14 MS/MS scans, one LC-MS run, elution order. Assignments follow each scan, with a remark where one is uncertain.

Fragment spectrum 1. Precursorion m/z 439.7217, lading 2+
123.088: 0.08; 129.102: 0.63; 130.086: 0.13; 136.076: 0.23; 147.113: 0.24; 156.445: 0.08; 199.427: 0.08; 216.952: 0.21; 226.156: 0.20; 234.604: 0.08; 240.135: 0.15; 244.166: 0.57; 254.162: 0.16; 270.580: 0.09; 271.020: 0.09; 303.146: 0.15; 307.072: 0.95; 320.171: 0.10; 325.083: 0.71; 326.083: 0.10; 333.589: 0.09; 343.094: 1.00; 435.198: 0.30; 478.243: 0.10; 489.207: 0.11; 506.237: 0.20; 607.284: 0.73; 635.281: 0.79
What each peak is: {"635.281": "b5", "607.284": "a5", "129.102": "y1-H2O", "244.166": "y2", "435.198": "b3", "147.113": "y1", "136.076": "imm(Y)", "226.156": "y2-H2O", "506.237": "b4", "303.146": "b2-NH3", "130.086": "y1-NH3", "489.207": "b4-NH3", "478.243": "a4", "320.171": "b2"}
Putative IDs:
* YRDAEPK (fairly high, 85%)
* something else (very low, 15%)
Modified residues: none
Cleavages seen: 5 of 6
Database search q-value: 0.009

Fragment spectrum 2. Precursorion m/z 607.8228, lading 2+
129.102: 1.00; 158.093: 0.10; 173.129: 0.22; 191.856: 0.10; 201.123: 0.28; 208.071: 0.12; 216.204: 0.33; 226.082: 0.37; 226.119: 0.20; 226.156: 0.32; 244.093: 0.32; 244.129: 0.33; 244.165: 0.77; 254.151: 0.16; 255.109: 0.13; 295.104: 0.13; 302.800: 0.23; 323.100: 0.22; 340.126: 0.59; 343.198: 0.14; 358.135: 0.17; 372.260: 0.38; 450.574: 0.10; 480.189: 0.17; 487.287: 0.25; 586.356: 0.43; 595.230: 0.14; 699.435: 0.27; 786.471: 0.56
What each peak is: nothing assigned
Putative IDs: unidentified

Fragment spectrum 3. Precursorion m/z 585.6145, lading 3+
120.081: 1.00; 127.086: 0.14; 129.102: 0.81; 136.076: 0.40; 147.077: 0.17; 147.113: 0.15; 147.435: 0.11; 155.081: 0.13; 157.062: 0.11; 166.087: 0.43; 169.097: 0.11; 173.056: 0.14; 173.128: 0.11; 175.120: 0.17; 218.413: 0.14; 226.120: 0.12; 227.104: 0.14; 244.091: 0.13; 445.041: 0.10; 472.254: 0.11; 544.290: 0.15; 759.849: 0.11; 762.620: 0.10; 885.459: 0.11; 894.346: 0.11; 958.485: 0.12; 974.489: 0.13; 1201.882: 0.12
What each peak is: nothing assigned
Putative IDs: no reliable match

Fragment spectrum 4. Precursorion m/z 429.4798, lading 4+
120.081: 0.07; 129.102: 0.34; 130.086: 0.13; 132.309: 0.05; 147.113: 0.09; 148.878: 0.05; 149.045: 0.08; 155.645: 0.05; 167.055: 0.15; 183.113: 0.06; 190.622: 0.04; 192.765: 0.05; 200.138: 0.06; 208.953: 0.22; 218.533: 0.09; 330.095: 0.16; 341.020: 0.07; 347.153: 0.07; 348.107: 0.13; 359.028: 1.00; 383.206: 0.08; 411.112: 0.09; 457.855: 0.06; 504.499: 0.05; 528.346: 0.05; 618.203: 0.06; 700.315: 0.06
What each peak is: nothing assigned
Putative IDs: none found

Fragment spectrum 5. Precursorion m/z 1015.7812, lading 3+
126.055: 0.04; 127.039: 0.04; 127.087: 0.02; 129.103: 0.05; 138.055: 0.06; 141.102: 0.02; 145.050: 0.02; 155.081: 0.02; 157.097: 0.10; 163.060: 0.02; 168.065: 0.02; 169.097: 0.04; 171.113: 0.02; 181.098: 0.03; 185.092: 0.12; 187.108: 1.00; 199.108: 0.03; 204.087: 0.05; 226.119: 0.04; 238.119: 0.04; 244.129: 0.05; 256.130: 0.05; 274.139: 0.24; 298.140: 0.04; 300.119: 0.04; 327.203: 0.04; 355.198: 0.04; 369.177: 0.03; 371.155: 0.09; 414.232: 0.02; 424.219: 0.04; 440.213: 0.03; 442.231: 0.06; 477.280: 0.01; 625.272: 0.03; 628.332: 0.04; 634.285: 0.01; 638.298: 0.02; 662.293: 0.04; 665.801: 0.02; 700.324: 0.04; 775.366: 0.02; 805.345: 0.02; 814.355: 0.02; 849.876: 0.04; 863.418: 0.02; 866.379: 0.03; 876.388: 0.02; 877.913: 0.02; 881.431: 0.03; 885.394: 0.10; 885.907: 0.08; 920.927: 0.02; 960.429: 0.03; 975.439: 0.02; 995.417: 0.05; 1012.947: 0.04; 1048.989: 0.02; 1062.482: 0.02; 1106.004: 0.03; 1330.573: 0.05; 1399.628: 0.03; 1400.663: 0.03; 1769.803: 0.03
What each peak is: nothing assigned
Putative IDs: unidentified

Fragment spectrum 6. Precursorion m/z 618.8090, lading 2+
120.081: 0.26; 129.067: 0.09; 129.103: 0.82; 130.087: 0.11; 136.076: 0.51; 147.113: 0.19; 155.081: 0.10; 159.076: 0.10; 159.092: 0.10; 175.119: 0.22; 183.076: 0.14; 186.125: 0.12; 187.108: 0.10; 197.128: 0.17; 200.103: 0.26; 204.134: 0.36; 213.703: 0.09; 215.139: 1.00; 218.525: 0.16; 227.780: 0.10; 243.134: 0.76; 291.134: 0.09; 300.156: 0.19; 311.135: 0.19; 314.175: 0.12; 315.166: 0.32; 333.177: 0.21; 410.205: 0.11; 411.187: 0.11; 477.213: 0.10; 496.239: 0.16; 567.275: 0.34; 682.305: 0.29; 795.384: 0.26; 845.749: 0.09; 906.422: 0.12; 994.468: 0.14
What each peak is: nothing assigned
Putative IDs: none found

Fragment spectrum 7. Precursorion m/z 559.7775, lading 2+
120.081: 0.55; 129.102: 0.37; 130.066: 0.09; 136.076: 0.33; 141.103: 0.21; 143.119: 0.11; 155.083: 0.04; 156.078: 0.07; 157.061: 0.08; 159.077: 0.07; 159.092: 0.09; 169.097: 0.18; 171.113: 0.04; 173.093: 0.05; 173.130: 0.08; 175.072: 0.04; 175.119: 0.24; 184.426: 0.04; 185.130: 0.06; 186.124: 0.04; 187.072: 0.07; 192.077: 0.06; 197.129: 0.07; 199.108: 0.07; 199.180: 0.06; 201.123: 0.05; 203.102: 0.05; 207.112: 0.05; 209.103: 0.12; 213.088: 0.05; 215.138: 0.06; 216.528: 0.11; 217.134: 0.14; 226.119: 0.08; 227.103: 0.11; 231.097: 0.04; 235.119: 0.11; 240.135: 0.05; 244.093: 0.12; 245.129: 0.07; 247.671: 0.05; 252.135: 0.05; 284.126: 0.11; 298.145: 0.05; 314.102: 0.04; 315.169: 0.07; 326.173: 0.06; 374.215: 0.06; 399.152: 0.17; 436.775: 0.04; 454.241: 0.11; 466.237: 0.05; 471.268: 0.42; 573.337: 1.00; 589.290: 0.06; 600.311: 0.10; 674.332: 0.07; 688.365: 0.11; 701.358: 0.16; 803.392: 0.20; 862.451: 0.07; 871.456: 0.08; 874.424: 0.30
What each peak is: {"573.337": "y5", "120.081": "imm(F)", "874.424": "y8", "175.119": "y1", "803.392": "y7", "399.152": "int. PADD", "217.134": "a2", "284.126": "int. PAD", "688.365": "y6", "245.129": "b2", "326.173": "int. DPL"}
Putative IDs:
* FPADDPLTSR (fairly high, 85%)
* something else (very low, 15%)
Modified residues: none
Cleavages seen: 5 of 9
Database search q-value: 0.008

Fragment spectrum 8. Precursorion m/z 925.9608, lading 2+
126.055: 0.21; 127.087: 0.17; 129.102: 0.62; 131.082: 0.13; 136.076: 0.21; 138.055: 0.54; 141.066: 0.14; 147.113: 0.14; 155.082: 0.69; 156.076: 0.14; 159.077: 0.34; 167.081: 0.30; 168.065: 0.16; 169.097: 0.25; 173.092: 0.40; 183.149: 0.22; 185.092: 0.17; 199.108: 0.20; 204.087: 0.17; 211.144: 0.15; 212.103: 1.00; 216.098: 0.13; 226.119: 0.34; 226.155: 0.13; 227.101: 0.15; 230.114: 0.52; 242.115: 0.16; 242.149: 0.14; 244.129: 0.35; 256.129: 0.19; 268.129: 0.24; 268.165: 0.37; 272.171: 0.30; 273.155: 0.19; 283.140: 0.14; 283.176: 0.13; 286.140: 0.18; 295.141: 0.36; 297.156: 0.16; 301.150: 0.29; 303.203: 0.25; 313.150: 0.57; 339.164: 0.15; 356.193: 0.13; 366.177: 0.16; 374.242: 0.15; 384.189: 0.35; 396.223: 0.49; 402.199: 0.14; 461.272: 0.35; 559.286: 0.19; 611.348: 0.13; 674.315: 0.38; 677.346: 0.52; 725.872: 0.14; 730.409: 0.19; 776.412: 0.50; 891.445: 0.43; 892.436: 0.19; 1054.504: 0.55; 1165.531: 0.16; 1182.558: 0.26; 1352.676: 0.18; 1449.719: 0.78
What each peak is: nothing assigned
Putative IDs: none found

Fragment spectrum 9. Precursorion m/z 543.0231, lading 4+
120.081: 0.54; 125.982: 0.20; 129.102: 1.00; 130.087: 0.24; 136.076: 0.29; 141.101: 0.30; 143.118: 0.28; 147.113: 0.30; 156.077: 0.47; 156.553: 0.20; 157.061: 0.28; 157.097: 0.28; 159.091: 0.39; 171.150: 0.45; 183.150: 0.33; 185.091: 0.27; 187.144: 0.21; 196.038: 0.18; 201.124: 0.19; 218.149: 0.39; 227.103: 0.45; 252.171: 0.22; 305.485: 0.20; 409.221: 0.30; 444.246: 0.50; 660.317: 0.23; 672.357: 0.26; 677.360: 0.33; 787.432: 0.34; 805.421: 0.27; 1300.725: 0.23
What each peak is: nothing assigned
Putative IDs: no reliable match

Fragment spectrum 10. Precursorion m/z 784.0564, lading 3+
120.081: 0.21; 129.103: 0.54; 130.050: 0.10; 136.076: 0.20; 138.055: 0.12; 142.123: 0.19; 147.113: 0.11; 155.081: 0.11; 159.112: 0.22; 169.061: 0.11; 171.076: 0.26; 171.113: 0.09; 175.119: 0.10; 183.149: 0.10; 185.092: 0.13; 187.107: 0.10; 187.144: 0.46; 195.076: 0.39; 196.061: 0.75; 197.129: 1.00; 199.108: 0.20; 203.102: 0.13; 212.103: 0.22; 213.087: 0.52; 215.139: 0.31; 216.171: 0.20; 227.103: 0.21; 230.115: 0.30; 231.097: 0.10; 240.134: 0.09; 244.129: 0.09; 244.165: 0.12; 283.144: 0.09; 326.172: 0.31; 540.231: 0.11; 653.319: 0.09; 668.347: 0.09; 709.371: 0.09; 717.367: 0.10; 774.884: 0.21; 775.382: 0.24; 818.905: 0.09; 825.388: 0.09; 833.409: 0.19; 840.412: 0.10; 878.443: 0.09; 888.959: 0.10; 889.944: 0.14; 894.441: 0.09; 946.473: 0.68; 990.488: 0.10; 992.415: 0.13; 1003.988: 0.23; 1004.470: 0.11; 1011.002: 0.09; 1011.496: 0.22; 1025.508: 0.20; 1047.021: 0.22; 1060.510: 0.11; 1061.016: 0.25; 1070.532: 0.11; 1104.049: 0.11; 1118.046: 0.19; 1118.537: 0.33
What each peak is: nothing assigned
Putative IDs: not identified

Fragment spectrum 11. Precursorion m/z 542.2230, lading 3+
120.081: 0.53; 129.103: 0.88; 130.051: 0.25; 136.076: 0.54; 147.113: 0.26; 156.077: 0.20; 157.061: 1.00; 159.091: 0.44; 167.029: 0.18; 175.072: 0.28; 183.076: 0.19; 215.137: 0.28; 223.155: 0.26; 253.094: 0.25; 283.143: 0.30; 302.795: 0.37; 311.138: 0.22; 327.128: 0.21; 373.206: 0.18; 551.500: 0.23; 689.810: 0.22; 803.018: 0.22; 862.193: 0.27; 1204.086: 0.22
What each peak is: nothing assigned
Putative IDs: not identified

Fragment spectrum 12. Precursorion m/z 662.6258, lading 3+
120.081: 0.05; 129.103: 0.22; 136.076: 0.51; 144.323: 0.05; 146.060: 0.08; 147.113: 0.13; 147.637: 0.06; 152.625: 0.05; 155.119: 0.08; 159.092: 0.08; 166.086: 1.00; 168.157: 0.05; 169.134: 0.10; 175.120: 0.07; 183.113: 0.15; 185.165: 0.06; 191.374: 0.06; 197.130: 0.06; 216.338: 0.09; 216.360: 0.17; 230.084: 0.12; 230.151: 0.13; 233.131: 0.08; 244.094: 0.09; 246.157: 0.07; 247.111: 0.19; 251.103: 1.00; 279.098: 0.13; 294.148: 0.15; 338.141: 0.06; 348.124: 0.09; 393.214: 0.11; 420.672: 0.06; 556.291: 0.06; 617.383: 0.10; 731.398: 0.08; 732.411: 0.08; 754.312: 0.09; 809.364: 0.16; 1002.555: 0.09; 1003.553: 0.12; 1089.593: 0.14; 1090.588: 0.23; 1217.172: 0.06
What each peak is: nothing assigned
Putative IDs: none found

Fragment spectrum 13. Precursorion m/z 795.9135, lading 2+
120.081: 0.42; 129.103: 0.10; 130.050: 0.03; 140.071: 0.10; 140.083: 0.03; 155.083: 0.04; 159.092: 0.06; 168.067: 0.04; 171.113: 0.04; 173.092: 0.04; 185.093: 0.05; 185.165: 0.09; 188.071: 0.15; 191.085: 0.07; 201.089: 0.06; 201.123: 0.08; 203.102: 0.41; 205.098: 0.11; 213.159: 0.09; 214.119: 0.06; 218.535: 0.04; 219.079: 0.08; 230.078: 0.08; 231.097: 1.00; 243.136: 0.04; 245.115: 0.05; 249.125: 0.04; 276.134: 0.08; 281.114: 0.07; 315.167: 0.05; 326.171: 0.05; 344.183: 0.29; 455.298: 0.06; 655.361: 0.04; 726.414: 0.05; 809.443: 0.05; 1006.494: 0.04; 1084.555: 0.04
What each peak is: nothing assigned
Putative IDs: no peptide assigned

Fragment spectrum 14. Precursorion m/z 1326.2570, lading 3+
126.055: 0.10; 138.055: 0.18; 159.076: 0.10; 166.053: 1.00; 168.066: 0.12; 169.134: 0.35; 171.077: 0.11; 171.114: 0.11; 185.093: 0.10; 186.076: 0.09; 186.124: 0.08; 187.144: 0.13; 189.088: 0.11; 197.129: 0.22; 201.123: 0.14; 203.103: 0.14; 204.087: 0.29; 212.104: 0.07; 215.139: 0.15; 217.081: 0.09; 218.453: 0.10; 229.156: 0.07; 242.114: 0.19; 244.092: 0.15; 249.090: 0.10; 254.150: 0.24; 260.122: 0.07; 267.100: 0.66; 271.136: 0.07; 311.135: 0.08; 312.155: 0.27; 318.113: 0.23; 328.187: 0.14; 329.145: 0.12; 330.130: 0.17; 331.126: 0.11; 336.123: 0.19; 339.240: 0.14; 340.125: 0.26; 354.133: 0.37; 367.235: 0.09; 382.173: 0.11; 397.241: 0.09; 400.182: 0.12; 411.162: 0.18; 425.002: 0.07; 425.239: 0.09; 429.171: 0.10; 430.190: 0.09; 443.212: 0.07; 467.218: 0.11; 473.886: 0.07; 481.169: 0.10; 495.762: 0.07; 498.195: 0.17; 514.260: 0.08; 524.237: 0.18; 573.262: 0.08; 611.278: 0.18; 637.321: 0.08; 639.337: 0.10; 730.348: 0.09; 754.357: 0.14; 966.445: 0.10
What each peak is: nothing assigned
Putative IDs: not identified

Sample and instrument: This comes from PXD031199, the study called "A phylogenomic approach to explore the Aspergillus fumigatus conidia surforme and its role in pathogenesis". Sample details: material: conidial surface peptides (trypsin shaving); medium: potato dextrose agar. Digestion: trypsin. Acquired on Q Exactive HF.